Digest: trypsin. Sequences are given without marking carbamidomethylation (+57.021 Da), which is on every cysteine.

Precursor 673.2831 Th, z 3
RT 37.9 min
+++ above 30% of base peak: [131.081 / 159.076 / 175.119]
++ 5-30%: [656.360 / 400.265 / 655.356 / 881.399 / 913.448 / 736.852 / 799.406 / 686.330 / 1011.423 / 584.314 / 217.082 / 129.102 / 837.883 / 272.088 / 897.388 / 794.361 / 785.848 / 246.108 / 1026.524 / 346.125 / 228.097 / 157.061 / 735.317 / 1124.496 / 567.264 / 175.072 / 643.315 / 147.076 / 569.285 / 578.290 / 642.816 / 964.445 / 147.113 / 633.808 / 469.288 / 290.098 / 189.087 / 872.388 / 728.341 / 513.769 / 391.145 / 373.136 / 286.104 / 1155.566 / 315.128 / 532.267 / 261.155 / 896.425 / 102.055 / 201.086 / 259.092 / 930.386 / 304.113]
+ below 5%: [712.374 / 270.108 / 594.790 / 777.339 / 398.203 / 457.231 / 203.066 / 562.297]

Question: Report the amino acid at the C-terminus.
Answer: R, arginine.

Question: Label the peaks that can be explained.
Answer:
a2 131.08
b2 159.08
y1 175.12
y3 400.27
y16-H3PO4++ 881.40
y8-H3PO4 913.45
y13-H3PO4++ 736.85
y7-H3PO4 799.41
y12-H3PO4++ 686.33
y8 1011.42
y5-H3PO4 584.31
int. DT 217.08
y15-H3PO4++ 837.88
int. SSD-H2O 272.09
y7 897.39
y14-H3PO4++ 794.36
y13++ 785.85
b3 246.11
y9-H3PO4 1026.52
int. SEE 346.13
b3-H2O 228.10
int. SS-H2O 157.06
y12++ 735.32
y4 567.26
int. SS 175.07
y11-H3PO4++ 13C 643.32
int. SS-CO 147.08
y10-H3PO4++ 578.29
y11-H3PO4++ 642.82
y4-H3PO4 469.29
int. SSD 290.10
int. TS 189.09
y9-H3PO4++ 513.77
int. SSDT 391.15
int. SDT-H2O 286.10
y10-H3PO4 1155.57
b4-H2O 315.13
immonium E 102.06
int. EE 259.09
y16++ 930.39
int. SDT 304.11
y6-H3PO4 712.37
y8-H3PO4++ 457.23
int. SD 203.07

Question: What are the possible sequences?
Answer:
1. SASSDTSEELNSQDS(ph)PKR (prob. 99%)

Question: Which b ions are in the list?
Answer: b2 and b3.